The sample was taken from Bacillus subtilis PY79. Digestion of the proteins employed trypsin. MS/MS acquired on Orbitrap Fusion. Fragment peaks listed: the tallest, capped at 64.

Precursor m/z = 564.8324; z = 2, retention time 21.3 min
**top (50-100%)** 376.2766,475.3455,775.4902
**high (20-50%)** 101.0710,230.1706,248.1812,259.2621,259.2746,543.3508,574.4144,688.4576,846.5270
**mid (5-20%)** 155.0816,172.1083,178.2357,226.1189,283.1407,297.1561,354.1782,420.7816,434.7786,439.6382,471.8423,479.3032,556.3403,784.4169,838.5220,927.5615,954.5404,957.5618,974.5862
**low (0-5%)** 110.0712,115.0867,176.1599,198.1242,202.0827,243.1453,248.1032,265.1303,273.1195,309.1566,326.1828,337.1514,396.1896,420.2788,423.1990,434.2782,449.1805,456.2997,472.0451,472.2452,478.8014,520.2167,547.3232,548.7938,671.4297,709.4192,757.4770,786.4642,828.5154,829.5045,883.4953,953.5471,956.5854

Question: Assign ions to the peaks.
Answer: 475.3455 [y2+], 376.2766 [y1+], 775.4902 [y5+], 846.5270 [y6+], 688.4576 [y4+], 574.4144 [y3+], 101.0710 [imm. Q], 230.1706 [cleaved tag], 226.1189 [internal PQ], 283.1407 [b3+], 155.0816 [b2+], 974.5862 [y7+], 354.1782 [b4+], 957.5618 [y7-NH3+], 297.1561 [internal PQA], 326.1828 [a4+], 757.4770 [y5-H2O+], 273.1195 [internal ASN], 265.1303 [b3-H2O+], 671.4297 [y4-NH3+], 829.5045 [y6-NH3+], 198.1242 [internal PQ-CO], 337.1514 [b4-NH3+], 202.0827 [internal SN], 828.5154 [y6-H2O+], 423.1990 [b5-H2O+]

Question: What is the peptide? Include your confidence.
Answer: GPQASNVVK[TMT6plex] (prob. 99%)

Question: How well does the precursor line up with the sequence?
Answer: The m/z calculates to 564.8324, so the error is +0.1 ppm.

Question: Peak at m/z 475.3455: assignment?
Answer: Ion: y2+. m/z: 475.3455. Corresponds to the last 2 residues (VK), charge 1+.